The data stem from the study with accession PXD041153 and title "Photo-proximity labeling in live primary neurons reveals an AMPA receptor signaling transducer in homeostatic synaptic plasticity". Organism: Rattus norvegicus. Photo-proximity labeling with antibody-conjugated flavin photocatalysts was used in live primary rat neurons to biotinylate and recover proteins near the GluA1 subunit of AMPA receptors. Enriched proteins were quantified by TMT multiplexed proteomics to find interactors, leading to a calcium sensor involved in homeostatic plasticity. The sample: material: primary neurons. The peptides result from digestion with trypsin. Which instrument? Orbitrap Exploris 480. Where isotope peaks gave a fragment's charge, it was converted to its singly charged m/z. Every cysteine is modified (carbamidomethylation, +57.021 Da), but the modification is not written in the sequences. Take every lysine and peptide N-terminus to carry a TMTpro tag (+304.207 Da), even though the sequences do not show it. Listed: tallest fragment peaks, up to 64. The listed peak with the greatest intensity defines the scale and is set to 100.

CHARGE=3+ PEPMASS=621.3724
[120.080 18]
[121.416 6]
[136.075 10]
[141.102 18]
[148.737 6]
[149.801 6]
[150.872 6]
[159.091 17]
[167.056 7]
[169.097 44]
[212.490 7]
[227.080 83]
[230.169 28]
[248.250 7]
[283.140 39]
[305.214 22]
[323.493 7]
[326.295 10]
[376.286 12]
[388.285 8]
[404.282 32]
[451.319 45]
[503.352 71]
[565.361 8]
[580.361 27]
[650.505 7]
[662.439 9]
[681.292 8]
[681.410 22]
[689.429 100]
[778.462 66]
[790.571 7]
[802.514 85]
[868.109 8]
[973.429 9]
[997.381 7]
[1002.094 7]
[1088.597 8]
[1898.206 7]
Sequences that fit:
  VVWLPANPTEK (99%)
PTMs: only the fixed ones; Elemental formula: C75[13C]14H142N16[15N]4O22; Calculated monoisotopic mass: 1861.0959 Da; Share of listed intensity explained: 67%; Bonds covered: 8 of 10; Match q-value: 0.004; Neutral mass: 1861.095 Da; Termini: one end was not made by the enzyme; Order not shown by the fragments: P5-N7
Peak annotations:
m/z 689.43: b3
m/z 802.51: b4
m/z 503.35: b2
m/z 778.46: y4
m/z 451.32: y1
m/z 169.10: int(PA)
m/z 283.14: int(PAN)
m/z 404.28: b1
m/z 580.36: y2
m/z 305.21: cleaved tag
m/z 681.41: y3
m/z 141.10: int(PA-CO)
m/z 159.09: imm. W
m/z 376.29: a1